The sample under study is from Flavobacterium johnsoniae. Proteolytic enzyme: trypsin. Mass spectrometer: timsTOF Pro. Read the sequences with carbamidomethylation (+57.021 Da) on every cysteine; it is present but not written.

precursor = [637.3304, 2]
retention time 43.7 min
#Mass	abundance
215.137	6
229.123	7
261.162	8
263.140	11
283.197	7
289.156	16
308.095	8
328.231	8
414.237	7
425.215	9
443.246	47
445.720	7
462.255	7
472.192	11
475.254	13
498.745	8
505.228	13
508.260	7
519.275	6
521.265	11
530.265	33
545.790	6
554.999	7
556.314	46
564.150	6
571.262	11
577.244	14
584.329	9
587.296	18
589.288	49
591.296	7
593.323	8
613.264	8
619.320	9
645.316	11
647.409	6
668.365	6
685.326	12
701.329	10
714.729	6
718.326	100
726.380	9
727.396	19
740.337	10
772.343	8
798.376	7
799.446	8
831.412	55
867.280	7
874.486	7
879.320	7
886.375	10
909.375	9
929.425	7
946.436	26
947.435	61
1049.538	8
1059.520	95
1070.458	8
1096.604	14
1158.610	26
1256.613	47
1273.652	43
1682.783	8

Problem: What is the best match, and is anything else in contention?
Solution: TLLDLENWNR
Confidence: 99%
Close rivals: none

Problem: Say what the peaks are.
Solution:
| m/z | ion |
|---|---|
| 215.137 | b2 |
| 443.246 | b4 |
| 521.265 | y8-H2O²⁺ |
| 530.265 | y8²⁺ |
| 589.288 | y4 |
| 718.326 | y5 |
| 831.412 | y6 |
| 929.425 | y7-NH3 |
| 946.436 | y7 |
| 1059.520 | y8 |
| 1273.652 | parent |

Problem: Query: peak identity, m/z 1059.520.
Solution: The peak at m/z 1059.520 is assigned to y8, which represents the last 8 residues (LDLENWNR), charge 1+.

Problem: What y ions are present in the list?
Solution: y4, y5, y6, y7 and y8.

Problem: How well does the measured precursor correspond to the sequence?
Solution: Since the calculated m/z is 637.3304, the error works out to 0.0 ppm.

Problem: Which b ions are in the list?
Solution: b2 and b4.